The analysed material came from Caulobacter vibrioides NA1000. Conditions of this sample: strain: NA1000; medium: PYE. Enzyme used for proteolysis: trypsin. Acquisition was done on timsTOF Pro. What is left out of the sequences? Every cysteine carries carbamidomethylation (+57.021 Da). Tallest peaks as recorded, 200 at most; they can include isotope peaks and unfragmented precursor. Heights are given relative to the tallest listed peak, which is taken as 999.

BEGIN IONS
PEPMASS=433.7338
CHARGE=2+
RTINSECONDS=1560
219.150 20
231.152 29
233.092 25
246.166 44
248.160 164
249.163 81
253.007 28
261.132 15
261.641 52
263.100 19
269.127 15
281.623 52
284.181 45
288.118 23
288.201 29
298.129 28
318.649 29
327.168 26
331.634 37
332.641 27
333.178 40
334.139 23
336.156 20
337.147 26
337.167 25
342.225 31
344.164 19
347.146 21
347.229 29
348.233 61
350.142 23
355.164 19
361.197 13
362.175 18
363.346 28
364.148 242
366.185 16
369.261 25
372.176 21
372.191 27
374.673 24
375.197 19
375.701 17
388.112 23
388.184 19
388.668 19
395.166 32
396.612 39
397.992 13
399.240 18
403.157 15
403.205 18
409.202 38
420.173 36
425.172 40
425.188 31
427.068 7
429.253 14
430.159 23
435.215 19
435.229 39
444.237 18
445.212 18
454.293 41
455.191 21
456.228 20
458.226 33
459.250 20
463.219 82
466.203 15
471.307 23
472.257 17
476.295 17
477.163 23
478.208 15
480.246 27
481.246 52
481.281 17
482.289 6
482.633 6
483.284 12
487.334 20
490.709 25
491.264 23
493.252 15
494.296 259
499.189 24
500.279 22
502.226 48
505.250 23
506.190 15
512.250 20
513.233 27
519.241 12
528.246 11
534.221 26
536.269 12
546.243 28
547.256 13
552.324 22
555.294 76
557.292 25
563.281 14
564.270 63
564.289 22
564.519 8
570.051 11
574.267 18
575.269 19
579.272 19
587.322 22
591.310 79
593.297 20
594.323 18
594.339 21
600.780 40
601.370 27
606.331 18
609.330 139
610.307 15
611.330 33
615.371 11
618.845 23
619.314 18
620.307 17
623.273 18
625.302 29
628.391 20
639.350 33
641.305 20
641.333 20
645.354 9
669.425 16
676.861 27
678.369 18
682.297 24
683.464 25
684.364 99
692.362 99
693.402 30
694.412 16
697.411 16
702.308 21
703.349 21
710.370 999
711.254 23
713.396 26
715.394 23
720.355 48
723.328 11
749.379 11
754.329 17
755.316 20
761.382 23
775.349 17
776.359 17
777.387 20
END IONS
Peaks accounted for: 710.370 y_6, 494.296 y_4, 364.148 internal-TDF, 248.160 y_2, 692.362 y_6-18, 463.219 internal-VTDF, 591.310 y_5-18, 502.226 b_5-18, 720.355 b_7, 347.229 y_3, 355.164 b_4-18, 619.314 b_6
Rank 1: GVTDFVTK
Assignment confidence: 99%
Calculated monoisotopic mass: 865.4545 Da; Share of listed intensity explained: 36%; Bonds covered: 5 of 7; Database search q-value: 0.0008; Source protein: Phosphatidylglycerophosphate synthase (CCNA_01217, A0A0H3C8X4); Measured neutral mass: 865.453 Da; Stretches of unproven order: G1-V2, T3-D4